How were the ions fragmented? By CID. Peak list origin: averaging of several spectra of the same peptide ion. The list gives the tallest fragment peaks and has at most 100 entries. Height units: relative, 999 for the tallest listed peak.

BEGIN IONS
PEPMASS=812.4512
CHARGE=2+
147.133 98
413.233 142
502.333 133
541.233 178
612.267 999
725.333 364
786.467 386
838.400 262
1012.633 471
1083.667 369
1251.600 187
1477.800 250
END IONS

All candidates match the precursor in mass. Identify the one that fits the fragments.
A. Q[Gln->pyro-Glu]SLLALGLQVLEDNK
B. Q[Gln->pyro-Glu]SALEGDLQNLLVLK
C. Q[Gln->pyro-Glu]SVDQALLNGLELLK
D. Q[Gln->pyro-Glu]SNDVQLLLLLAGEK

C
b and y ions matched: 1 for A, 1 for B, 10 for C and 1 for D.

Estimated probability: 99%
Assignments:
502.333	y4
786.467	y7 +NGL
1012.633	y9 +LL
1083.667	y10 +A
541.233	b5
612.267	b6 +A
725.333	b7 +L
838.400	b8 +L
1251.600	b12
1477.800	b14 +LL
413.233	internal-GLEL